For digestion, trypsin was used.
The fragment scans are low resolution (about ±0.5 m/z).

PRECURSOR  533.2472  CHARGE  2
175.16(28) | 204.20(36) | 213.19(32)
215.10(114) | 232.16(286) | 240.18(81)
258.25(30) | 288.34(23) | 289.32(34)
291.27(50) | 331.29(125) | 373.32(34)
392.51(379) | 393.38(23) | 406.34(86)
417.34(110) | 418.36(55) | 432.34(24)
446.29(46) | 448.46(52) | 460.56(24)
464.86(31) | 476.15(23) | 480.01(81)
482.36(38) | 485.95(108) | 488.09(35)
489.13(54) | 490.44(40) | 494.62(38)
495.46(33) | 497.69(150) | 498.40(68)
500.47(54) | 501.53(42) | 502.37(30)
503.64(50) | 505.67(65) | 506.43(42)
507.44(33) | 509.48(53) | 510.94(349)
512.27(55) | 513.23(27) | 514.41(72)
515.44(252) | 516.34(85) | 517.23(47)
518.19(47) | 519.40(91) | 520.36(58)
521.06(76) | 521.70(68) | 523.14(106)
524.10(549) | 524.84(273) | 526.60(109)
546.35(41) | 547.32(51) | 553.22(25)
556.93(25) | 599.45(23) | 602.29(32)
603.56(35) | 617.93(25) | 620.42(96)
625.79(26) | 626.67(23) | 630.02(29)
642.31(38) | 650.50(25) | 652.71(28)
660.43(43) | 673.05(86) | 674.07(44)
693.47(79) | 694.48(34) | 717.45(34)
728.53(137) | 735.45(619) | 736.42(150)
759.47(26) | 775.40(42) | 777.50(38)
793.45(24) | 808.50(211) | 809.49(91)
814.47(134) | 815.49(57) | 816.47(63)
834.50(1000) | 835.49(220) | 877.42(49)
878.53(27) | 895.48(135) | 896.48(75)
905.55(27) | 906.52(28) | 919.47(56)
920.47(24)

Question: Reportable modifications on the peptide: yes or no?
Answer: Yes. On the peptide: carbamidomethylation on C2.

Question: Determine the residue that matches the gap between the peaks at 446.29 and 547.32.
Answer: The spacing comes out at 101.03. That corresponds to threonine (T), residue mass 101.05.

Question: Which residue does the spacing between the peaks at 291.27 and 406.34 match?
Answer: The observed gap, 115.07, agrees with the residue mass of aspartate (D), 115.03.

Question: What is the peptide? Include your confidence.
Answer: AC(+57.02)VDTIDSGK - confident, 99%

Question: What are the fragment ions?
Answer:
y8 834.50
y7 735.45
precursor-18^2 524.10
b2 232.16
y8 isotope 835.49
y7 isotope 736.42
b3 331.29
y6 620.42
y5 519.40
y4 406.34
y8-18 816.47
b9 919.47
b5 547.32
y3 291.27
b4 446.29
b6 660.43
b7 775.40
y7-18 717.45
b9 isotope 920.47

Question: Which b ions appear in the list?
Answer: b2, b3, b4, b5, b6, b7 and b9.